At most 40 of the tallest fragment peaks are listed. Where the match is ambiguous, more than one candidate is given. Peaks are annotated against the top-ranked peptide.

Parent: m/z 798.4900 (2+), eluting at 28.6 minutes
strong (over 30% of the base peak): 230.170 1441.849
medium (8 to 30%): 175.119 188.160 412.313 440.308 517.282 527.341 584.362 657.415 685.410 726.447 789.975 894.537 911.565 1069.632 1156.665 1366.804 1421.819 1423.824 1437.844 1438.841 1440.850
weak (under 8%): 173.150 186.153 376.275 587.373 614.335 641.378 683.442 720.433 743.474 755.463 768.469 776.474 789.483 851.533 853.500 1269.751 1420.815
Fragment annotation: 175.12 = y1, 230.17 = cleaved tag, 412.31 = a2, 440.31 = b2, 527.34 = b3, 584.36 = b4, 657.42 = a5, 685.41 = b5, 726.45 = y4-NH3, 743.47 = y4, 789.48 = parent-H2O++, 789.98 = parent-NH3++, 853.50 = b7, 894.54 = y6-NH3, 911.57 = y6, 1069.63 = y8, 1156.67 = y9, 1269.75 = y10
Leading candidate: [TMT6plex]-PLSGTPAPNK[TMT6plex]R (prob. 99%)
Modified residues: a TMT 6/10/11-plex tag on the N-terminus and a TMT 6/10/11-plex tag on K10; Chemical formula: C65[13C]8H124N18[15N]2O19; Monoisotopic mass: 1594.9561 Da; Precursor mass error: +5.9 ppm; Matched intensity: 58%; Cleavages seen: 7 of 10; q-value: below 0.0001; Protein: Myozenin-1 (Myoz1, Q9JK37); Observed mass: 1594.965 Da; Order taken from the database: P6-A7, P8-K10

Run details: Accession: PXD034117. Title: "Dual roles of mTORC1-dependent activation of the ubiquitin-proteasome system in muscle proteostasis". Sample from Mus musculus. Experimental condition: material: skeletal muscle. Proteins were proteolysed with trypsin. Analysis was carried out on Q Exactive HF.